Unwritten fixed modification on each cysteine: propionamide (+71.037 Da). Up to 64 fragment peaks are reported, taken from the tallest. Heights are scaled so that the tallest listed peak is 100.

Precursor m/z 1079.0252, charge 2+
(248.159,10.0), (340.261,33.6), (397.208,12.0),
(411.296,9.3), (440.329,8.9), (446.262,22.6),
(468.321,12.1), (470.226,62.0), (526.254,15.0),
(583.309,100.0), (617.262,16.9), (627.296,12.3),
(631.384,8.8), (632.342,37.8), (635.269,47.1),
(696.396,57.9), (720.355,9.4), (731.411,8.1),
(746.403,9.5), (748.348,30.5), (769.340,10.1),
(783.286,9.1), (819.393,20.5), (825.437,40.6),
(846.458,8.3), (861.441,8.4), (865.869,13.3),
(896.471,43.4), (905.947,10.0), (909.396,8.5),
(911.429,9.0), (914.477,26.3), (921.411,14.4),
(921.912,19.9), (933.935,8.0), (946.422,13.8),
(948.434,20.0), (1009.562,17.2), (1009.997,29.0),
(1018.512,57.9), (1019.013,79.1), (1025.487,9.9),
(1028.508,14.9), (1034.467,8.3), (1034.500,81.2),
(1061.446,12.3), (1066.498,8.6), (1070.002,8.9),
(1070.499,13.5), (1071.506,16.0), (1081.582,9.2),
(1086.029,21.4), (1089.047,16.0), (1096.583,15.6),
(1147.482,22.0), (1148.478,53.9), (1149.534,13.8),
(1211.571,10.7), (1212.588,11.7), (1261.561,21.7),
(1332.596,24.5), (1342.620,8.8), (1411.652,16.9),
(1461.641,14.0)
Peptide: not identified

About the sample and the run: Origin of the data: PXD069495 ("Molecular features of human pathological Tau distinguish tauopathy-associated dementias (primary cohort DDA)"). Organism: Homo sapiens. Experimental condition: material: cerebral cortex; clinical group: chronic traumatic encephalopathy; extract: sarkosyl-insoluble fraction. Proteins were cut into peptides with trypsin. Acquired on timsTOF Pro.